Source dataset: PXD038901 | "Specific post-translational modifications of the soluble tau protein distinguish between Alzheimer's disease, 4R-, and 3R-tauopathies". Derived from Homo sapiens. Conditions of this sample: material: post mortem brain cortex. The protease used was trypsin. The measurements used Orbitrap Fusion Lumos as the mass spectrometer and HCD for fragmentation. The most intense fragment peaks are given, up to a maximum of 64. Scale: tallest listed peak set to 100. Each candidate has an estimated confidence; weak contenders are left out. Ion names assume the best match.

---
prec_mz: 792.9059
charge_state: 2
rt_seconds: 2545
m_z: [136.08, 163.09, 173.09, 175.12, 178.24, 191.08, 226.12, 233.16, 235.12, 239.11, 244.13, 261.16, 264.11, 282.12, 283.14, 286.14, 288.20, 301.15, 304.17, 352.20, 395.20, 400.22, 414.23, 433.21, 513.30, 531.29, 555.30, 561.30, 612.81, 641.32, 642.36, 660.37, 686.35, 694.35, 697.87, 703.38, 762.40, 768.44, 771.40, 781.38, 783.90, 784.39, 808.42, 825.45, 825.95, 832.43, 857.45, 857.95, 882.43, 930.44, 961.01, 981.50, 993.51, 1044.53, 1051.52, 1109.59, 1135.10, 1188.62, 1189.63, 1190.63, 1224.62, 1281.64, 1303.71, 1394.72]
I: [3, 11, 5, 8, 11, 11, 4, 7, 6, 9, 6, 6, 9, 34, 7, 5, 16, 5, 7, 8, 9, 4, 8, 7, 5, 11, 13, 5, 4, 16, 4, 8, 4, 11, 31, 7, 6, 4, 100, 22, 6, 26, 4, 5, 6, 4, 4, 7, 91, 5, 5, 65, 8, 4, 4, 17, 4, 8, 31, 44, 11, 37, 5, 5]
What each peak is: 175.12 (y1 +R); 288.20 (y2 +L); 531.29 (y5 +GGE); 694.35 (y6 +Y); 781.38 (y7 +S); 882.43 (y8 +T); 981.50 (y9 +V); 1109.59 (y10 +K); 555.30 (y10++); 1224.62 (y11 +D); 612.81 (y11++); 1281.64 (y12 +G); 641.32 (y12++); 1394.72 (y13 +L); 697.87 (y13++); 191.08 (b1 +[Carbamyl]-F); 304.17 (b2 +L); 703.38 (b6); 400.22 (y3-NH3); 433.21 (y8-NH3++); 686.35 (b6-NH3); 163.09 (a1); 783.90 (precursor-H2O++); 784.39 (precursor-NH3++); 244.13 (int DK); 286.14 (int LGD); 301.15 (int GDK); 414.23 (int LGDK); 136.08 (immonium Y)
Peptide call: [Carbamyl]-FLGDKVTSYGGELR
Reliability: 85%
Alternative assignments: none
Formula: C70H109N19O23; Theoretical neutral mass: 1583.7944 Da; Mass error: +1.8 ppm; Intensity explained: 54%; Cleavages seen: 11 of 13; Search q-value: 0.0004; Protein match: Basement membrane-specific heparan sulfate proteoglycan core protein (HSPG2, P98160); Taxon: Homo sapiens; Residues whose order the peaks leave open: G10-E12